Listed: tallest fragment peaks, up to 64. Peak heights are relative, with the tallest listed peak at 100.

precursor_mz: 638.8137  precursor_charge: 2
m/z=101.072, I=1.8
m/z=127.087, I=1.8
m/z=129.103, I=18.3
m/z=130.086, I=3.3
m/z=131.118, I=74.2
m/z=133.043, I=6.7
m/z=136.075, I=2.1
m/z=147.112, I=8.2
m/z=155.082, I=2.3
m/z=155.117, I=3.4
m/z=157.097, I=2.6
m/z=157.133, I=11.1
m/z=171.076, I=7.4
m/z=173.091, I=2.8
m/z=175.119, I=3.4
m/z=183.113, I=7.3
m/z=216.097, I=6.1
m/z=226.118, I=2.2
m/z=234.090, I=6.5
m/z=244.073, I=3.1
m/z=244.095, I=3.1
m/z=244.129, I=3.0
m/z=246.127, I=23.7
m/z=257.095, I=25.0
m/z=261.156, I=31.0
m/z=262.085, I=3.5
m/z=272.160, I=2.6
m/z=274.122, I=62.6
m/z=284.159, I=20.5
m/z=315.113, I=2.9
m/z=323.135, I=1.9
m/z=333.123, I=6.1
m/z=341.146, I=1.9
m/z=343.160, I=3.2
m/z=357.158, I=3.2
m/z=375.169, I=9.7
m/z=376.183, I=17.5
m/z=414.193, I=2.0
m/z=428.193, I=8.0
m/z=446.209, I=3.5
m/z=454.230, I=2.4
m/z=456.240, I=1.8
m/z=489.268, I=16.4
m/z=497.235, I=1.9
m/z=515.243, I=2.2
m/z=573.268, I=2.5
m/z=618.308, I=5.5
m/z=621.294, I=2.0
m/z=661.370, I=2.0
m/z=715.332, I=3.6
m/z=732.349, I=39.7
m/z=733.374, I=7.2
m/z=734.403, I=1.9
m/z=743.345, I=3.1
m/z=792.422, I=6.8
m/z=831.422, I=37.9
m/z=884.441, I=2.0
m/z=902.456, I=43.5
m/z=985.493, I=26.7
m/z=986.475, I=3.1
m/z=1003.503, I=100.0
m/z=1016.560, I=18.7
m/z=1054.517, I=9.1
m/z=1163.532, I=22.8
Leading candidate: LC(cam)TAVNELDNK
Conf.: 0.99
Modifications: carbamidomethylation on C2 | Mass error: -0.0 ppm | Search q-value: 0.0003 | Measured neutral mass: 1275.613 Da | Order not shown by the fragments: none
Marked peaks: 147.11 (y1) | 261.16 (y2) | 376.18 (y3) | 489.27 (y4) | 618.31 (y5) | 732.35 (y6) | 831.42 (y7) | 902.46 (y8) | 1003.50 (y9) | 1163.53 (y10) | 274.12 (b2) | 375.17 (b3) | 446.21 (b4) | 129.10 (y1-H2O) | 130.09 (y1-NH3) | 244.13 (y2-NH3) | 715.33 (y6-NH3) | 884.44 (y8-H2O) | 985.49 (y9-H2O) | 986.48 (y9-NH3) | 573.27 (y10-H2O++) | 357.16 (b3-H2O) | 428.19 (b4-H2O) | 246.13 (a2) | 155.08 (int TA-H2O) | 173.09 (int TA) | 234.09 (int C(cam)T-CO) | 244.07 (int C(cam)T-H2O) | 262.09 (int C(cam)T) | 272.16 (int TAV) | 315.11 (int C(cam)TA-H2O) | 333.12 (int C(cam)TA) | 343.16 (int VNE) | 133.04 (imm. C(cam))

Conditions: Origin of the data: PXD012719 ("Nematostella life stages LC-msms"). Origin (species): Nematostella vectensis. The protein sample was treated with trypsin for digestion. Instrument of acquisition: Q Exactive. Peaks come from MaxQuant's processed lists, in which most multiply charged fragments are given as 1+.